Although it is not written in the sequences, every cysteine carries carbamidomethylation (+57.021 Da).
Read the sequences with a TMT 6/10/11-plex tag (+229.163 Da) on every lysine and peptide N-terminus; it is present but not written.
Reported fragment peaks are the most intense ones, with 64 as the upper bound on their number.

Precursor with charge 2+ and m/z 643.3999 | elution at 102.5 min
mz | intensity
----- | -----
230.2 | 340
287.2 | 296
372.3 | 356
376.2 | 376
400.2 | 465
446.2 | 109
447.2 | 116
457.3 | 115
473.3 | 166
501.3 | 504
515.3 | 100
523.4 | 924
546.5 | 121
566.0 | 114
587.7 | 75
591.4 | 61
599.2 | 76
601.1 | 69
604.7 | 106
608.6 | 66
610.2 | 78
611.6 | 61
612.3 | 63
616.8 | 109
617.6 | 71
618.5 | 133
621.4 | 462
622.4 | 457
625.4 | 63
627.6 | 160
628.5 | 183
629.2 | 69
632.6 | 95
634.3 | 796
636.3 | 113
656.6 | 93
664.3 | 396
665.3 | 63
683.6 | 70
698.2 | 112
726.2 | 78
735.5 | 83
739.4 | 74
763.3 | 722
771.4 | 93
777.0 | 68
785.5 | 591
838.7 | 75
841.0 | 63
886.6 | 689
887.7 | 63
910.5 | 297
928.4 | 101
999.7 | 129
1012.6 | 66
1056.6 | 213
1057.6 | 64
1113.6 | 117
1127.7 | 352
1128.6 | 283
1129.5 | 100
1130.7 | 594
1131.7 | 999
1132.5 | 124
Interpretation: GLTYVFK
How sure: 99%
Lower-ranked matches: -
Modifications: only the fixed ones
Elemental formula: C57[13C]8H102N10[15N]2O14
Cleavages seen: 6 of 6
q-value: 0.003
From protein: 40S ribosomal protein S27a (PAPYR_4558, A0ABQ8UM12)
Location: 89-95
Protein's organism: Paratrimastix pyriformis
Neutral mass: 1284.785 Da
Specificity: one end was not made by the enzyme
Identified fragments: 523.4 y2 | 634.3 precursor-H2O^2+ | 763.3 b5 | 886.6 y5 | 785.5 y4 | 501.3 b3 | 400.2 b2 | 622.4 y3 | 664.3 b4 | 376.2 y1 | 372.3 a2 | 910.5 b6 | 287.2 b1 | 473.3 a3 | 999.7 y6 | 887.7 y5 isotope | 665.3 b4 isotope

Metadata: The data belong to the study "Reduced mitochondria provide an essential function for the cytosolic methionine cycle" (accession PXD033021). The biological material was derived from Paratrimastix pyriformis. Enzyme used for proteolysis: trypsin. Which instrument and fragmentation? Orbitrap Fusion and CID. MS2 resolution: low (0.5 m/z tolerance).